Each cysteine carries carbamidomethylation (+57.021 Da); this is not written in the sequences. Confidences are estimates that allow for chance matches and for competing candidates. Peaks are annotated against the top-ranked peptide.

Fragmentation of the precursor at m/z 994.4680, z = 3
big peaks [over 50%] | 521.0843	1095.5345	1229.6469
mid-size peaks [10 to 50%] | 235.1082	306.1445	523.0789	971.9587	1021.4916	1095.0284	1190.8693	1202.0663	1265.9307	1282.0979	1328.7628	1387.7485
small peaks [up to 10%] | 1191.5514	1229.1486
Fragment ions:
971.96,y19++
1021.49,y20++
1095.03,y21++
1202.07,y23++
1282.10,y24++
235.11,b2
306.14,b3
1095.53,y11-NH3
Shortlist:
1) YAALCDVFVMDAFGTAHRAEGSTHGVAK (0.90)
Mods: only the fixed ones
Backbone bonds with an ion: 7 of 27
Protein: Phosphoglycerate kinase (pgk, Q88D64)
Measured neutral mass: 2980.382 Da
Residues the ladder does not order: Y1-A2, D6-V7, M10-K28

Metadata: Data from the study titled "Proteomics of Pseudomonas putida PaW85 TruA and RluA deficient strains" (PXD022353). The origin of the sample is Pseudomonas putida KT2440. Experimental condition: strain: PaW85 (KT2440 isogenic); material: whole cells; genotype: rluA deletion; medium: M9 glucose + casamino acids; time: mid-log phase. The protease used was trypsin. Source instrument: LTQ Orbitrap XL.